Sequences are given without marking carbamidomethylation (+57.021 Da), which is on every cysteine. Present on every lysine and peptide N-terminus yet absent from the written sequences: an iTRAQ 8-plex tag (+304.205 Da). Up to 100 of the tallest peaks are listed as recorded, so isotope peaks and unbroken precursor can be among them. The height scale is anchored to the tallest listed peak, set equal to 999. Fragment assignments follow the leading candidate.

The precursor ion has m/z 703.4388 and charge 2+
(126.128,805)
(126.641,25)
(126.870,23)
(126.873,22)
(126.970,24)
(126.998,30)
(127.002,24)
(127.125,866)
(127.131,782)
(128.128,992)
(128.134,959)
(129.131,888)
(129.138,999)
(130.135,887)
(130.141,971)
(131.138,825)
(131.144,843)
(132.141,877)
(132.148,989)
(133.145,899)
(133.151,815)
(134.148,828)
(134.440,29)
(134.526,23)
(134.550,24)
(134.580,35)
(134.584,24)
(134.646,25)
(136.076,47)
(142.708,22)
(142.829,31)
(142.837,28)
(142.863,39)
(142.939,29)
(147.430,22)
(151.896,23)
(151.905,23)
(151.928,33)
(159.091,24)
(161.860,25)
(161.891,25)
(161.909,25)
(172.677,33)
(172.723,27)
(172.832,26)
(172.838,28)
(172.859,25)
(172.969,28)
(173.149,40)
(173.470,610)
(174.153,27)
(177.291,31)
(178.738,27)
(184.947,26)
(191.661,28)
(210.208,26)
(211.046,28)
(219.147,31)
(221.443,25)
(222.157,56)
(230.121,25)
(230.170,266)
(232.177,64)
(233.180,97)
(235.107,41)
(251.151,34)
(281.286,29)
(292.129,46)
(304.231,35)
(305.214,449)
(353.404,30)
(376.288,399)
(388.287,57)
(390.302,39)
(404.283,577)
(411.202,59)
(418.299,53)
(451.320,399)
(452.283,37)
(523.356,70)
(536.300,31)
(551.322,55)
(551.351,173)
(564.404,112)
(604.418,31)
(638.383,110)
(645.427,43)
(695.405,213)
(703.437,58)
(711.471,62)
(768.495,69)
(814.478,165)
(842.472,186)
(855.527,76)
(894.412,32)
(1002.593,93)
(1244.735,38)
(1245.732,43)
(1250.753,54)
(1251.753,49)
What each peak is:
y1 +K 451.320
y2 +I 564.404
y3 +F 711.471
y4 +G 768.495
y5 +S 855.527
y6 +F 1002.593
b1 +V 404.283
b2 +F 551.351
b3 +S 638.383
b4 +G 695.405
b5 +F 842.472
a1 376.288
a2 523.356
a5 814.478
prec++ 703.437
intact tag 305.214
Proposed sequence: VFSGFIK, 99%
Modified residues: only the fixed ones; Molecular formula: C54[13C]14H108N14[15N]2O15; Calculated mass: 1404.8590 Da; Mass error: +2.8 ppm; Intensity explained: 16%; Protein's organism: Saccharomyces cerevisiae; Observed mass: 1404.863 Da; Order taken from the database: none

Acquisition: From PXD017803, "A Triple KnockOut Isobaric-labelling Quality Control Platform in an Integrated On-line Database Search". Sample origin: Saccharomyces cerevisiae. Proteolysis was carried out with trypsin. Ion dissociation was performed by HCD.